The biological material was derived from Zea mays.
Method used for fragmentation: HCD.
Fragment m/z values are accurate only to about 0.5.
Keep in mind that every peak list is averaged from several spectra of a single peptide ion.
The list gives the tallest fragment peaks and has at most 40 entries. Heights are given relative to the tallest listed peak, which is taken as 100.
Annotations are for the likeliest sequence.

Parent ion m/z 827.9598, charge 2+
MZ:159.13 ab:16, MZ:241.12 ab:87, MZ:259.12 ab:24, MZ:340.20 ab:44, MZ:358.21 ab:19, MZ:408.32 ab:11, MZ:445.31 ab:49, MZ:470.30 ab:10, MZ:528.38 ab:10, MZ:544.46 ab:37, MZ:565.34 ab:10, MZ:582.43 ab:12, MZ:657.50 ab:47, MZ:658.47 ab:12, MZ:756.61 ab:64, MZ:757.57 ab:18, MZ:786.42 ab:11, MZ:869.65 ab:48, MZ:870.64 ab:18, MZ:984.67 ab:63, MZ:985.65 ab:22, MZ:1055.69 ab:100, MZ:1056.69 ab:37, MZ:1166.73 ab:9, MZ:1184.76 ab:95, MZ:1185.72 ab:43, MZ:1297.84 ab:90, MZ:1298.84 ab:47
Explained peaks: {"y5": 445.31, "y6 +V": 544.46, "y7 +I": 657.50, "y8 +V": 756.61, "y9 +I": 869.65, "y10 +D": 984.67, "y11 +A": 1055.69, "y11++": 528.38, "y12 +E": 1184.76, "y13 +L": 1297.84, "b3 +NGS": 259.12, "b4 +V": 358.21, "b8": 786.42, "y12-H2O": 1166.73, "b3-H2O": 241.12, "b4-H2O": 340.20, "b6-H2O": 582.43, "y7 isotope": 658.47, "y8 isotope": 757.57, "y9 isotope": 870.64, "y10 isotope": 985.65, "y11 isotope": 1056.69, "y12 isotope": 1185.72, "y13 isotope": 1298.84}
Best hit: NGSVLEADIVIVGVGGR
ID confidence: 99%
Modifications: none | Formula: C71H123N21O24 | Calculated monoisotopic mass: 1653.9050 Da | Share of listed intensity explained: 96% | Cleavages seen: 10 of 16 | Order not shown by the fragments: N1-S3, G13-R17